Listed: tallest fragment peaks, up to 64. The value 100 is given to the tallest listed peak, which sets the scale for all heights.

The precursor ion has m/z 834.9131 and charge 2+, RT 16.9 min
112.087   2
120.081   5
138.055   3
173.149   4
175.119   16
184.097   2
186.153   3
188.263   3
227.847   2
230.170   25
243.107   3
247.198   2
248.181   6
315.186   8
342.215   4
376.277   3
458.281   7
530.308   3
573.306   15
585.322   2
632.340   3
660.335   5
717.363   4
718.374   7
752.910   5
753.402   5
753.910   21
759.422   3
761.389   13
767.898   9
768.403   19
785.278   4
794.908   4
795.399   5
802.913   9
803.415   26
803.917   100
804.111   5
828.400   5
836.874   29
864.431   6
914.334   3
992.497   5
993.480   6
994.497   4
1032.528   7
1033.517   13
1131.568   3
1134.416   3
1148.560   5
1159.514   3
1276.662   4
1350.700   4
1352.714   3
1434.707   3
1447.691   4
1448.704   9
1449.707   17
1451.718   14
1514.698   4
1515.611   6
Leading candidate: (+229.16)-K(+100.02)DSGFQM(+15.99)NQLR
How sure: tentative, 40%
Observed mass: 1667.812 Da
Annotated peaks: 230.170 -> cleaved tag; 175.119 -> y1; 573.306 -> b2; 802.913 -> parent-CH4SO²⁺; 458.281 -> b1; 1032.528 -> y9-CH4SO; 864.431 -> b5; 660.335 -> b3; 120.081 -> imm. F; 992.497 -> b6; 717.363 -> b4; 530.308 -> y4; 632.340 -> a3; 112.087 -> imm. R-NH3

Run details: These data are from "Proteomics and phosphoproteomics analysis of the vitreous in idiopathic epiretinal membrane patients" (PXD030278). The origin of the sample is Homo sapiens. Experimental condition: material: vitreous humor. The sample was digested using trypsin. The peptide ions were fragmented by HCD; the mass spectrometer was Orbitrap Exploris 480.